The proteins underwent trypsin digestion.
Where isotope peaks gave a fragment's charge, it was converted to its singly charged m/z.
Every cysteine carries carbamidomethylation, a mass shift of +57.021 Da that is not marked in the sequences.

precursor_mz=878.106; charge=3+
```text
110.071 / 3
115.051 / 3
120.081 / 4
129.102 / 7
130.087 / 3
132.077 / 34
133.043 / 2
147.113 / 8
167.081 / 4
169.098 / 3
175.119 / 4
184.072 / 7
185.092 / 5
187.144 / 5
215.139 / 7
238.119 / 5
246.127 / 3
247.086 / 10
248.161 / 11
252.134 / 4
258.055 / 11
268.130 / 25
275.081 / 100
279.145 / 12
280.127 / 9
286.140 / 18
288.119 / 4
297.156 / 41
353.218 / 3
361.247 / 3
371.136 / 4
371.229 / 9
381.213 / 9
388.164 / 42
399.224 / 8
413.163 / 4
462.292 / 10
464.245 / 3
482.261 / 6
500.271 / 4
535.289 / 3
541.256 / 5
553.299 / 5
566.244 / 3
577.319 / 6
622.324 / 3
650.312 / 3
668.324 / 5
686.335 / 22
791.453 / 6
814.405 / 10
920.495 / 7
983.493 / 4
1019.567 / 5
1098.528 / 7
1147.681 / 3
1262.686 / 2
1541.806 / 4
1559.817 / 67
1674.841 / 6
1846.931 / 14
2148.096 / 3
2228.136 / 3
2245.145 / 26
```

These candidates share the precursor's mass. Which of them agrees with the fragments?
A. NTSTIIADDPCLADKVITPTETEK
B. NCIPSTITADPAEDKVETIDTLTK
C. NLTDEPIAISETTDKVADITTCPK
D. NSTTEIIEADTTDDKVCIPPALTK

Best fit: B

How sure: 0.99
Peak annotations:
| m/z | ion |
|---|---|
| 275.081 | b2+ |
| 1559.817 | y14+ |
| 388.164 | b3+ |
| 2245.145 | y21+ |
| 268.130 | internal-PST-H2O |
| 286.140 | internal-PST |
| 1846.931 | y17+ |
| 258.055 | b2-NH3+ |
| 248.161 | y2+ |
| 462.292 | y4+ |
| 247.086 | a2+ |
| 399.224 | internal-IPST |
| 147.113 | y1+ |
| 129.102 | y1-H2O+ |
| 920.495 | y8+ |
| 215.139 | internal-TI |
| 791.453 | y7+ |
| 577.319 | y5+ |
| 1674.841 | y15+ |
| 1019.567 | y9+ |
| 185.092 | internal-PS |
| 187.144 | internal-TI-CO |
| 500.271 | internal-PSTIT |
| 371.136 | b3-NH3+ |
| 1541.806 | y14-H2O+ |
| 167.081 | internal-PS-H2O |
| 288.119 | internal-TAD |
| 2228.136 | y21-NH3+ |
| 2148.096 | y20+ |
| 361.247 | y3+ |
| 130.087 | y1-NH3+ |
| 169.098 | internal-PA |
| 133.043 | immonium C(cam) |
| 1262.686 | y11+ |